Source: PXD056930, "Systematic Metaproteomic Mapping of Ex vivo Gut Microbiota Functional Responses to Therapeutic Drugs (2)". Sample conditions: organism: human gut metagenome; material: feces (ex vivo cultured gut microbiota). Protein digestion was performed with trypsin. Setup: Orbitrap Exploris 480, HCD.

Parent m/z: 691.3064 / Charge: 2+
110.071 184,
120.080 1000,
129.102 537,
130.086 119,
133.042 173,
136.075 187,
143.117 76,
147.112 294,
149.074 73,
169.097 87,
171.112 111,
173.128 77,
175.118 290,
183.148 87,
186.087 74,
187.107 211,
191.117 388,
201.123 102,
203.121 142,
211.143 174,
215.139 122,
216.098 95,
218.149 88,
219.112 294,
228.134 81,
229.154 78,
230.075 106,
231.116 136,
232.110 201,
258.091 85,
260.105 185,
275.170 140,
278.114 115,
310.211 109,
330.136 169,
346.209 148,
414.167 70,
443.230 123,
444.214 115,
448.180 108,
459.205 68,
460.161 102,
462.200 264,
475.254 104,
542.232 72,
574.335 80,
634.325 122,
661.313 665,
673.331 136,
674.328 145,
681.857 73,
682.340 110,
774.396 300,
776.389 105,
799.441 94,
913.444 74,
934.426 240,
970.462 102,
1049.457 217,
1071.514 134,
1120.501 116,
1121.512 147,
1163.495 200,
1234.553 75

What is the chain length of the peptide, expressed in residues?
A total of 13 residues.

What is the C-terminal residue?
K, lysine.

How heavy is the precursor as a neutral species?
Taking the proton mass 1.00728 off the m/z and then multiplying by 2 gives 1380.598 Da.

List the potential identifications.
FANDC(cam)IGEEAGAK
How sure: confident

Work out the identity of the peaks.
120.08,imm. F
661.31,y7
129.10,y1-H2O
191.12,a2
774.40,y8
147.11,y1
219.11,b2
934.43,y9
1049.46,y10
1163.50,y11
133.04,imm. C(cam)
346.21,y4
275.17,y3
130.09,y1-NH3
171.11,int IG
448.18,b4
230.08,int ND
475.25,y5
201.12,y2-NH3
218.15,y2
143.12,int IG-CO
186.09,int AN
459.21,y9-NH3^2+

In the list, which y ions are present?
y1, y2, y3, y4, y5, y7, y8, y9, y10 and y11.